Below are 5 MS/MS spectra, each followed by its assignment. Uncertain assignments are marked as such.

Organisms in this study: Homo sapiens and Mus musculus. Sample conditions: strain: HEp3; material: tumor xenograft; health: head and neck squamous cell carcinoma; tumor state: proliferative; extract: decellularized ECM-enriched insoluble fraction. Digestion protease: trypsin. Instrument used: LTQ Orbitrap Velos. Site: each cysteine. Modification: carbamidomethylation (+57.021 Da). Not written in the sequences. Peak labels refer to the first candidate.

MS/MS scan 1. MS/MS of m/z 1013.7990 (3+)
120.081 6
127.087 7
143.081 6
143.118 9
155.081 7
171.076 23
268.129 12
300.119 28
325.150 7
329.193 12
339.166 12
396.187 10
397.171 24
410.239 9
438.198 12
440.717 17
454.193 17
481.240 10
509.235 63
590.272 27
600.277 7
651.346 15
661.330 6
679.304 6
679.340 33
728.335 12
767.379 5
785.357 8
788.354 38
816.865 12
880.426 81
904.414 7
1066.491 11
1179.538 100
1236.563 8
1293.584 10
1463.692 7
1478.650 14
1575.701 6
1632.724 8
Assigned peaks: no assignments
Matches: unassigned

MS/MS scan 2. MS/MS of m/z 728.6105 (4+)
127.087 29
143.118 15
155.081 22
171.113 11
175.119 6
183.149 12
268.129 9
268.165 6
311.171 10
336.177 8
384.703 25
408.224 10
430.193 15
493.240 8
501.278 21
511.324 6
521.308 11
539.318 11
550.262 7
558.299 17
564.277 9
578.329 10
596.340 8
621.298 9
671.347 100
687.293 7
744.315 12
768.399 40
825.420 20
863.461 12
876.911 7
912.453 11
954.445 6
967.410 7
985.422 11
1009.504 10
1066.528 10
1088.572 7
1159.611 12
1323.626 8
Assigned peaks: no assignments
Matches: none found

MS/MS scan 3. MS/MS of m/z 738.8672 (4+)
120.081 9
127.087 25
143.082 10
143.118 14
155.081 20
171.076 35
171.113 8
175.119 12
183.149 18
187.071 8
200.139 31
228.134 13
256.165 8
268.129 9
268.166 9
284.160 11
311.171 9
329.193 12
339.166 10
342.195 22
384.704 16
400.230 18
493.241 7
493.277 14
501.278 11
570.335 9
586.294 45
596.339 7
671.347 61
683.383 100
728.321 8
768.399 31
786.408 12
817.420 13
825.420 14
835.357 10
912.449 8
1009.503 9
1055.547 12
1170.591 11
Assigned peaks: 127.087 a2; 155.081 b2; 175.119 y1; 268.129 internal GPP[+15.9949]; 268.166 internal GPI; 284.160 internal P[+15.9949]GL; 329.193 y3; 342.195 y7(2+); 400.230 y4; 493.277 b6; 570.335 y6; 683.383 y7; 817.420 b10; 912.449 b11-H2O
Matches:
- GPAGPIGPP[+15.9949]GP[+15.9949]AGQP[+15.9949]GDKGEGGSP[+15.9949]GLP[+15.9949]GIAGPR | 25%
- GPAGPIGP[+15.9949]P[+15.9949]GPAGQP[+15.9949]GDKGEGGSP[+15.9949]GLP[+15.9949]GIAGPR | 5%

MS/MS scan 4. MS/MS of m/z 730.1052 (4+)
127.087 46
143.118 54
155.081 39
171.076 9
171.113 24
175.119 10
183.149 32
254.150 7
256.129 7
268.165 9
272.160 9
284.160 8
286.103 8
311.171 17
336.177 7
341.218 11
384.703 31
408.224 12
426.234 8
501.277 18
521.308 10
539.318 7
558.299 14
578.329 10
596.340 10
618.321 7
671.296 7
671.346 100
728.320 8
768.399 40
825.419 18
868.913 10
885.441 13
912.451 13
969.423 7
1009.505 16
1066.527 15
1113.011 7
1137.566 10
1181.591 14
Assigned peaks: no assignments
Matches: unknown

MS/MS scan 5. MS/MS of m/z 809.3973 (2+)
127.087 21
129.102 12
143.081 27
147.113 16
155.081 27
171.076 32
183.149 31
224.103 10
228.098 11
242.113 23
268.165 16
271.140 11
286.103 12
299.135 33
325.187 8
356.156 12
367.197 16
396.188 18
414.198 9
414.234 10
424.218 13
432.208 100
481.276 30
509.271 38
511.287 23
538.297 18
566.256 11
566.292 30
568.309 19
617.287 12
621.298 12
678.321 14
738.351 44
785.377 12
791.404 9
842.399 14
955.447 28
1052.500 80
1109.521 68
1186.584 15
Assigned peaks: 127.087 internal GP-CO; 129.102 y1-H2O; 143.081 a2; 147.113 y1; 155.081 internal GP; 171.076 b2; 224.103 b3-H2O; 242.113 b3; 268.165 internal GPI; 271.140 a4; 286.103 internal P[+15.9949]GD; 299.135 b4; 325.187 internal GPIG; 356.156 internal GQP[+15.9949]G; 396.188 b5; 414.198 y4-H2O; 432.208 y4; 481.276 a6; 509.271 b6; 538.297 a7; 566.292 b7; 617.287 y6; 785.377 y8; 842.399 y9; 955.447 y10; 1052.500 y11; 1109.521 y12; 1186.584 b14
Matches:
- GP[+15.9949]AGPIGPP[+15.9949]GPAGQP[+15.9949]GDK | 70%